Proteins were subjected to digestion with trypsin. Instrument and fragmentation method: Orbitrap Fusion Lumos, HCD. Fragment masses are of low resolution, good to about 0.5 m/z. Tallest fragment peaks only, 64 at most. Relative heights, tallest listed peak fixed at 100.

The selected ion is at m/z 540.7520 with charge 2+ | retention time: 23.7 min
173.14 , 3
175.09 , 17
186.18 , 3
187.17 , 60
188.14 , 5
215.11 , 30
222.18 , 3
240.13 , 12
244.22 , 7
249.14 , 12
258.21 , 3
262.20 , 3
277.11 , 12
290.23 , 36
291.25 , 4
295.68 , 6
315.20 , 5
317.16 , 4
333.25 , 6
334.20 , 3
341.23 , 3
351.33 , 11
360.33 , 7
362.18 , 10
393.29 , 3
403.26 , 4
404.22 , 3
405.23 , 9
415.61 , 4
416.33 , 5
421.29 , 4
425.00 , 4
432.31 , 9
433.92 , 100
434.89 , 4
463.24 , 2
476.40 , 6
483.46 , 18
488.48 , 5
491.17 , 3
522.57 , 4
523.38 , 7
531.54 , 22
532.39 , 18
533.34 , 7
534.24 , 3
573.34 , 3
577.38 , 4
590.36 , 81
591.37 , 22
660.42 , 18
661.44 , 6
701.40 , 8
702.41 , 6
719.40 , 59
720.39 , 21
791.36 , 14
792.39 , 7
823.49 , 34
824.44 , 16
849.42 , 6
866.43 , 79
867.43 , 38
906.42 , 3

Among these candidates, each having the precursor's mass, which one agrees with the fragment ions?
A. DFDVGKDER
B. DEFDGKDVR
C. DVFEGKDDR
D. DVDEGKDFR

DVFEGKDDR, listed as C. The b and y ions that match come to 4 for A, 4 for B, 16 for C and 6 for D.

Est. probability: 99%
Assignments:
m/z 175.09: y1
m/z 290.23: y2
m/z 405.23: y3
m/z 590.36: y5
m/z 295.68: y5^2+
m/z 719.40: y6
m/z 360.33: y6^2+
m/z 866.43: y7
m/z 433.92: y7^2+
m/z 483.46: y8^2+
m/z 215.11: b2
m/z 362.18: b3
m/z 491.17: b4
m/z 791.36: b7
m/z 906.42: b8
m/z 573.34: y5-17
m/z 701.40: y6-18
m/z 351.33: y6-18^2+
m/z 849.42: y7-17
m/z 187.17: a2
m/z 463.24: a4
m/z 531.54: parent-18^2+
m/z 591.37: y5 isotope
m/z 720.39: y6 isotope
m/z 792.39: b7 isotope
m/z 867.43: y7 isotope